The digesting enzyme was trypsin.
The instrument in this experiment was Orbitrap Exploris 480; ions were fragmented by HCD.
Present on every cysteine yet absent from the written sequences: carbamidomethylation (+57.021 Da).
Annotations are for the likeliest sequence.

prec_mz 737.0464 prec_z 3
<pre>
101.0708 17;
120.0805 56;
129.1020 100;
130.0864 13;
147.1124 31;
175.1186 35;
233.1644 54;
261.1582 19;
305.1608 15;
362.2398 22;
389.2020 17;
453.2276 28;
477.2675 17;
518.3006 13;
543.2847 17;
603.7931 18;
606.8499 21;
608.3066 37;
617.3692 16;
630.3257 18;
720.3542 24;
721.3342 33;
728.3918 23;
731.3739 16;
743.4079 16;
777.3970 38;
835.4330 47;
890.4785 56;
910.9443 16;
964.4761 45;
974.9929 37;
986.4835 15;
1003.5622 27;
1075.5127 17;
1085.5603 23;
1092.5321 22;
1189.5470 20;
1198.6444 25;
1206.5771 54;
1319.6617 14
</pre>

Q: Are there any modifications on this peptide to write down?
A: No modification to report.

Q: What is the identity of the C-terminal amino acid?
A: Lysine (K).

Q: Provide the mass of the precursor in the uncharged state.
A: 2208.117 Da, the result of (m/z minus 1.00728) times 3.

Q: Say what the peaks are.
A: 129.1020 [y1-H2O] | 120.0805 [immonium F] | 890.4785 [b7] | 233.1644 [a2] | 1206.5771 [y10] | 835.4330 [y7] | 964.4761 [y8] | 777.3970 [b6] | 974.9929 [y16++] | 608.3066 [y5] | 147.1124 [y1] | 1003.5622 [b8] | 1092.5321 [y9] | 362.2398 [y3] | 1189.5470 [y10-NH3] | 261.1582 [b2] | 603.7931 [y10++] | 101.0708 [immonium Q] | 389.2020 [b6++] | 1075.5127 [y9-NH3] | 477.2675 [y4] | 910.9443 [y15++] | 731.3739 [precursor-NH3+++] | 617.3692 [b5] | 1319.6617 [y11] | 130.0864 [y1-NH3] | 518.3006 [b4]

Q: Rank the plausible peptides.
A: FLKEVCLLNQENIMDSKK
Match confidence: high

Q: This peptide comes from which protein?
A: Elongation factor Ts (tsf, A0A412XYZ8, Bacteroides intestinalis), residues 287 to 304.

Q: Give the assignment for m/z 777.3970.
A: You are looking at b6 at m/z 777.3970, which corresponds to the first 6 residues (FLKEVC), charge 1+.